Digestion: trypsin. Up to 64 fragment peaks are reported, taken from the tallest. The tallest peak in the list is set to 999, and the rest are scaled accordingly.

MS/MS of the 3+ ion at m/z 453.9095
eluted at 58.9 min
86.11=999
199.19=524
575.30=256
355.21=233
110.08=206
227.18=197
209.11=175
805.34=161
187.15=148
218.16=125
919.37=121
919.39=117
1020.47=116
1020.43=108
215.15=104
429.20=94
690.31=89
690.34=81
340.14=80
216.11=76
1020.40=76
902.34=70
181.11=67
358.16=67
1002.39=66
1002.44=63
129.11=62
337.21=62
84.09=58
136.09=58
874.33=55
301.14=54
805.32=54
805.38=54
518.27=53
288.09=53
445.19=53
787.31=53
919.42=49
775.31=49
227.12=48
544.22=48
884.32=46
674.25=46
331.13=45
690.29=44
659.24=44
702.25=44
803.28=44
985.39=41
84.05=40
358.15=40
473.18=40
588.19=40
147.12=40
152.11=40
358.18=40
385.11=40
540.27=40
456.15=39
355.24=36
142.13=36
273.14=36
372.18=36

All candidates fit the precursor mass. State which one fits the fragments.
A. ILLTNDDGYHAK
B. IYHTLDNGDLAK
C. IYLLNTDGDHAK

Candidate A.

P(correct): 0.99
Annotation: 575.30 y5; 355.21 y3; 805.34 y7; 919.39 y8; 1020.43 y9; 690.31 y6; 1002.44 y9-H2O; 518.27 y4